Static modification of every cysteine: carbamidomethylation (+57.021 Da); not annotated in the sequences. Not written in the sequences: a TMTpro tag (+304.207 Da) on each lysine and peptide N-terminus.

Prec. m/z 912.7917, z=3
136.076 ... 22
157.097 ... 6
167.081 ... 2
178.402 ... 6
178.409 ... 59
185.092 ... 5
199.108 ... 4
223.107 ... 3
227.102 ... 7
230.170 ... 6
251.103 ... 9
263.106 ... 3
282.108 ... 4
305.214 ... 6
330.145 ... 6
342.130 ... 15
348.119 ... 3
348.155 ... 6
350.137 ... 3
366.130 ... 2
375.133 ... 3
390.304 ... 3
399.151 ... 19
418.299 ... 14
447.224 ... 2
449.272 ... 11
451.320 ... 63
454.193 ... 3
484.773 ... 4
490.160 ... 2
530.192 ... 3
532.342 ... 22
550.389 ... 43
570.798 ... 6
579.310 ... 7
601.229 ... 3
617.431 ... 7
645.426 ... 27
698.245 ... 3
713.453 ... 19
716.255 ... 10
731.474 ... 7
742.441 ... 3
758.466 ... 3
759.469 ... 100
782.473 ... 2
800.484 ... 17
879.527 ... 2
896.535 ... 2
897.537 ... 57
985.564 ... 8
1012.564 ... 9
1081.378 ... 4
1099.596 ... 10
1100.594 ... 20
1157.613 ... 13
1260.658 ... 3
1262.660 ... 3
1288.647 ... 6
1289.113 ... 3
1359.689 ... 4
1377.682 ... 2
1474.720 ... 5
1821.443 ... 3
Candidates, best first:
1. LNINPEDGMADYSDPSYVK, 0.99
Calculated monoisotopic mass: 2735.3609 Da
Error: -2.8 ppm
Share of listed intensity explained: 83%
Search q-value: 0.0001
Interpreted peaks: y1 (451.320); y2 (550.389); y3 (713.453); y4 (800.484); y5 (897.537); y5++ (449.272); y6 (1012.564); y7 (1099.596); y8 (1262.660); y9 (1377.682); b1 (418.299); b2 (532.342); b3 (645.426); b4 (759.469); b6 (985.564); b7 (1100.594); b8 (1157.613); b9 (1288.647); b10 (1359.689); b11 (1474.720); y4-H2O (782.473); y5-H2O (879.527); b4-NH3 (742.441); a1 (390.304); a3 (617.431); a4 (731.474); a9 (1260.658); int(PS-CO) (157.097); int(PS-H2O) (167.081); int(PS) (185.092); int(PE-CO) (199.108); int(YS-CO) (223.107); int(PE) (227.102); int(YS) (251.103); int(PSY-H2O) (330.145); int(PED) (342.130); int(DYS-H2O) (348.119); int(PSY) (348.155); int(ADY) (350.137); int(DYS) (366.130); int(DGMA) (375.133); int(PEDG) (399.151); int(PSYV) (447.224); int(PEDGM) (530.192); int(PEDGMA) (601.229); immonium Y (136.076); whole tag (305.214)

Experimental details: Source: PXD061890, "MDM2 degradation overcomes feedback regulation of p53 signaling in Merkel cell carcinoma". Organism of origin: Homo sapiens. Cleaved with trypsin. For these measurements the instrument was Orbitrap Fusion Lumos and fragmentation was done by HCD.